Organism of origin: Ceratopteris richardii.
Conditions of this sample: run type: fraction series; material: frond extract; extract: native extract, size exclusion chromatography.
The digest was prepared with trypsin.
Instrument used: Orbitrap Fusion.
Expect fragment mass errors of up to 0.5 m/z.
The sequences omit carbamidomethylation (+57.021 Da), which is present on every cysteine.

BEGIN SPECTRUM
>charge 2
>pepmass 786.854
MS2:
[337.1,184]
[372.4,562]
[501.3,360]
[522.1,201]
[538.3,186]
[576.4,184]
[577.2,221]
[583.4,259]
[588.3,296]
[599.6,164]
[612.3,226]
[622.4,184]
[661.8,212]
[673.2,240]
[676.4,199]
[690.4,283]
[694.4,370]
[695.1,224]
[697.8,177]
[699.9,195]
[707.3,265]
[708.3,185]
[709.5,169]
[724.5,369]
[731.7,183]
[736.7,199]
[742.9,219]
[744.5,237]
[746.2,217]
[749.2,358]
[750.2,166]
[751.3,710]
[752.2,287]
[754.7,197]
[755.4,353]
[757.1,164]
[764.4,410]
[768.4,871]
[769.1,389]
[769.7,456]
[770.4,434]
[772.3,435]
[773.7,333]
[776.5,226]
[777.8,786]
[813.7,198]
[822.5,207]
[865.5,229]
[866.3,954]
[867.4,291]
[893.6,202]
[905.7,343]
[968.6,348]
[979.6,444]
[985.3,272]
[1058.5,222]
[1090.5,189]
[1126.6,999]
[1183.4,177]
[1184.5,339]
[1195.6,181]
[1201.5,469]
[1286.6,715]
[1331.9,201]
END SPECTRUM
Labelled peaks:
y3: 372.4
y4: 501.3
y5: 588.3
y6: 751.3
y7: 866.3
y8: 979.6
y9: 1126.6
y11 2+: 694.4
b6: 707.3
b7: 822.5
b8: 985.3
b10: 1201.5
b5-H2O: 576.4
b5-NH3: 577.2
b6-NH3: 690.4
b10-H2O: 1183.4
precursor-H2O 2+: 777.8
y6 13C: 752.2
y7 13C: 867.4
Shortlist:
1. ANNM[Oxidation]FIDYSEPQK [firm]
PTMs: oxidation on M4
Molecular formula: C68H101N17O24S
Calculated mass: 1571.6926 Da
Explained intensity: 40%
Cleavages seen: 8 of 12
Species: Ceratopteris richardii
Measured neutral mass: 1571.693 Da